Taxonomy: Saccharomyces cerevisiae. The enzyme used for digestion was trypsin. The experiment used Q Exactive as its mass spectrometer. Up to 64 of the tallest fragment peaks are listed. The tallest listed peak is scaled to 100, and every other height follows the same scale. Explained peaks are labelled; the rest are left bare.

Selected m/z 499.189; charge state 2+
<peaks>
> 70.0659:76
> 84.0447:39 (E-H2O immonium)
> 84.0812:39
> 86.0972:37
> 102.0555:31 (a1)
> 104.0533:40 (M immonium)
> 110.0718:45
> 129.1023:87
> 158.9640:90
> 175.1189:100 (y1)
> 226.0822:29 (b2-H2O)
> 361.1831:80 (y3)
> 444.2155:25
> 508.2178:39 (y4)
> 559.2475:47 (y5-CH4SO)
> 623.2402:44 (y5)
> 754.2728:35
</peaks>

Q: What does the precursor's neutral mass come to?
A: 996.363 Da, the result of (m/z minus 1.00728) times 2.

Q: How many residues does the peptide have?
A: The peptide has 8 residues.

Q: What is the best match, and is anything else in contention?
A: ENMDM(+15.99)GER, probability 0.99

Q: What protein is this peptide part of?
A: ATP-dependent rRNA helicase RRP3 (RRP3, P38712), residues 494 to 501.

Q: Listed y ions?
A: y1, y3, y4 and y5.

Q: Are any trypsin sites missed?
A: Count: 0.

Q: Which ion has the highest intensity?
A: The m/z 175.1189 peak is y1, meaning the last residue (R), charge 1+.